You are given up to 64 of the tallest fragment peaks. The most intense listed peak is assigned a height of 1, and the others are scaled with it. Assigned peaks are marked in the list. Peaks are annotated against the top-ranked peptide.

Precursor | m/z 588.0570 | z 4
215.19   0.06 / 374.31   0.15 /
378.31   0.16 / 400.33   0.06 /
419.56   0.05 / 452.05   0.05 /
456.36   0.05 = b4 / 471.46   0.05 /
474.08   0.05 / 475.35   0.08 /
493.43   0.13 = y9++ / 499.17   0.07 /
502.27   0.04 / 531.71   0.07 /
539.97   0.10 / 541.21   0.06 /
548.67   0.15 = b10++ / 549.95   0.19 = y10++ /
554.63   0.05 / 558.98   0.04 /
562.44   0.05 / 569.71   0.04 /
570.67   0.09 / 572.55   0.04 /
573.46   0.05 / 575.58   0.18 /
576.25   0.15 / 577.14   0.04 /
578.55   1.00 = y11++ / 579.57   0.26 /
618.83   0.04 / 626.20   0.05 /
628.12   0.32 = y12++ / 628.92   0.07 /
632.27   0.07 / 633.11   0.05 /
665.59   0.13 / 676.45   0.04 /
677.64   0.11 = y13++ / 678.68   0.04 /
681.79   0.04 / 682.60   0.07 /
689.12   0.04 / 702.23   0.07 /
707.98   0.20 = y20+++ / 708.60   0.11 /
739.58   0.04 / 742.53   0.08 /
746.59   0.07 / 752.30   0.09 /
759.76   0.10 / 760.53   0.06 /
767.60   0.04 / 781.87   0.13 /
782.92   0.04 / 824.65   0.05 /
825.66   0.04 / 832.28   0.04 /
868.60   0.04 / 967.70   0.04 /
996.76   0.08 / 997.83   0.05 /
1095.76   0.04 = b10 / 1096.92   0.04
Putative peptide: LDQVKPSVEVVGLSDDAGHDLR
Probability correct: 90%
Alternative assignments: none close
PTMs: none
Calculated monoisotopic mass: 2348.1972 Da
Matched intensity: 36%
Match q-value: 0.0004
Precursor neutral mass: 2348.199 Da
Order not fixed by the main ion series: L1-D2, Q3-V4, K5-E9, S14-R22

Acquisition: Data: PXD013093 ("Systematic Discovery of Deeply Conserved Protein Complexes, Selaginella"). Sample organism: Selaginella moellendorffii. Experimental condition: run type: fraction series; material: green tissue; extract: native protein extract, size exclusion chromatography; fraction: SEC fraction 05. Digest: trypsin. Analysis was carried out on Orbitrap Fusion Lumos. MS2 resolution: low (0.5 m/z tolerance).